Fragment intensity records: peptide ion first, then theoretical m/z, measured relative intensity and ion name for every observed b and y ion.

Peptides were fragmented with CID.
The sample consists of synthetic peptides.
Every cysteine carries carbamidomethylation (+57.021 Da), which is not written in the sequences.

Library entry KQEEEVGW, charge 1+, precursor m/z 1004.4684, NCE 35
361.187 1 y3
386.203 4 b3
515.246 8 b4
619.272 1 y5
644.289 19 b5
743.357 100 b6
748.315 3 y6
800.378 39 b7
876.373 6 y7

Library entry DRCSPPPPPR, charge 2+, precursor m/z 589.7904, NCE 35
272.135 4 b2
308.629 2 b5(2+)
330.695 2 y6(2+)
357.155 4 b6(2+)
369.224 3 y3
405.682 3 b7(2+)
432.166 2 b3
454.208 3 b8(2+)
466.277 5 y4
502.735 2 b9(2+)
519.198 6 b4
532.277 100 y9(2+)
563.330 6 y5
660.383 18 y6
713.304 2 b6
747.415 6 y7
810.356 5 b7
907.445 8 y8
1004.462 2 b9

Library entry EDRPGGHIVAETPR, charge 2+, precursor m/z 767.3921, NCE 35
272.172 3 y2
373.219 12 y3
401.178 8 b3
555.252 3 b5
567.307 6 y11(2+)
573.299 5 y5
581.286 2 b11(2+)
612.274 2 b6
631.810 2 b12(2+)
645.357 100 y12(2+)
672.367 6 y6
680.336 5 b13(2+)
702.871 56 y13(2+)
749.333 31 b7
785.452 3 y7
862.417 2 b8
922.510 5 y8
961.485 5 b9
1032.522 5 b10
1036.553 2 y10
1133.606 34 y11
1161.565 23 b11
1262.612 6 b12
1359.665 2 b13